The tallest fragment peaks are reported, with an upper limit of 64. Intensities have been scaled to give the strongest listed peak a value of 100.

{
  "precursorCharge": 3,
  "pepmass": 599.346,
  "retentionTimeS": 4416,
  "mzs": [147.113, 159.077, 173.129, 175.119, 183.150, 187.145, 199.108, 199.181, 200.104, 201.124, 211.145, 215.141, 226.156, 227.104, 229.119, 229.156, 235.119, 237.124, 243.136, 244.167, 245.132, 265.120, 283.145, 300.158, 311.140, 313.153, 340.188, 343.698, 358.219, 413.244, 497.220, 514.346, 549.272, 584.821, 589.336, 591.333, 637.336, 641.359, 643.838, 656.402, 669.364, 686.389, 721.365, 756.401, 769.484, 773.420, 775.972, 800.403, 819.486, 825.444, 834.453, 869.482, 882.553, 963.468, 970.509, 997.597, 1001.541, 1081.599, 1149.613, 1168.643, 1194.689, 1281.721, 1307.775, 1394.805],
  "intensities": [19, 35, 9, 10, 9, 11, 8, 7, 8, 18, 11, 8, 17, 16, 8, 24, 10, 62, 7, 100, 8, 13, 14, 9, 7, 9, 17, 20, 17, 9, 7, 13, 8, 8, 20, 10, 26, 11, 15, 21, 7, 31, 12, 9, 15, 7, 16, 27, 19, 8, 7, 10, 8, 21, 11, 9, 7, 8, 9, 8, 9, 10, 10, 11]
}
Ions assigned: 147.113 [y1], 159.077 [b2], 226.156 [y2-18], 244.167 [y2], 300.158 [int(LAD)], 313.153 [int(PTN)], 413.244 [int(DILA)], 656.402 [y6], 669.364 [int(PTNLKD)], 769.484 [y7], 775.972 [y14^2], 819.486 [y15^2], 997.597 [y9]
Assignment: SASPTNLKDILADLIPK
P(correct): 99%
PTMs: none
Matched intensity: 30%
Bonds covered: 7 of 16
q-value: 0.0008
Source protein: Citrate synthase (CS, A0A6J2D0C5)
Measured neutral mass: 1795.016 Da
Residues the ladder does not order: S1-A2, P4-K8, D9-I10, A12-I15

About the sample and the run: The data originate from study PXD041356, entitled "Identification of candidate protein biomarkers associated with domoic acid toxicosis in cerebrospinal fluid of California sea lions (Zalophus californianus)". Source species: Zalophus californianus. Enzymatic digestion was performed using trypsin. Acquired on Orbitrap Fusion Lumos.